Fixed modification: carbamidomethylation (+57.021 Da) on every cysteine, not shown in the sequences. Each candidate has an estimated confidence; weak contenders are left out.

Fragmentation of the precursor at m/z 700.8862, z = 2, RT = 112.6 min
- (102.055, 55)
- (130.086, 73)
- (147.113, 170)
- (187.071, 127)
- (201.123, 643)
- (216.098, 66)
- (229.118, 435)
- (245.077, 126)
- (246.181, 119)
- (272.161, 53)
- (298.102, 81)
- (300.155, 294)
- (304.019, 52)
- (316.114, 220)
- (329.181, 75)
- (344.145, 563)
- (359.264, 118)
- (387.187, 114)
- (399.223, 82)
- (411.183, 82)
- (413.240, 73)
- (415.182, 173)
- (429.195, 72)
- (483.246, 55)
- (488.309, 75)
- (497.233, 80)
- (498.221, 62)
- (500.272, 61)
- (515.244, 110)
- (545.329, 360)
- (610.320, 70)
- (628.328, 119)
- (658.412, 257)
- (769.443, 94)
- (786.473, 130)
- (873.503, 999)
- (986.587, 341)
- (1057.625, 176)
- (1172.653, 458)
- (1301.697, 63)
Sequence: VEDALSQLGELVK
Posterior probability: 99%
Formula: C61H105N15O22
Calculated mass: 1399.7559 Da
Precursor mass error: +1.4 ppm
Intensity explained: 91%
Bonds covered: 12 of 12
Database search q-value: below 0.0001
Observed mass: 1399.758 Da
Order not fixed by the main ion series: none
Interpreted peaks: y(8) at 873.503, a(2) at 201.123, b(3) at 344.145, y(11) at 1172.653, b(2) at 229.118, y(5) at 545.329, y(9) at 986.587, internal DAL at 300.155, y(6) at 658.412, internal EDA at 316.114, y(10) at 1057.625, b(4) at 415.182, y(1) at 147.113, y(7) at 786.473, internal DA at 187.071, internal ED at 245.077, y(2) at 246.181, y(3) at 359.264, a(4) at 387.187, y(7)-NH3 at 769.443, internal GELV at 399.223, internal EDA-H2O at 298.102, internal LSQ at 329.181, y(4) at 488.309, internal LGEL at 413.240, y(1)-NH3 at 130.086, internal EDAL at 429.195, internal SQ at 216.098, y(12) at 1301.697, imm. E at 102.055, internal ALS at 272.161

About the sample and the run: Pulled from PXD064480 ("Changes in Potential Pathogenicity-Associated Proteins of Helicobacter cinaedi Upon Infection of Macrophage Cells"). Derived from Helicobacter cinaedi CCUG 18818 = ATCC BAA-847. Recorded for this sample: strain: ATCC BAA-847. The proteins underwent trypsin digestion. Mass spectrometer used: Q Exactive HF.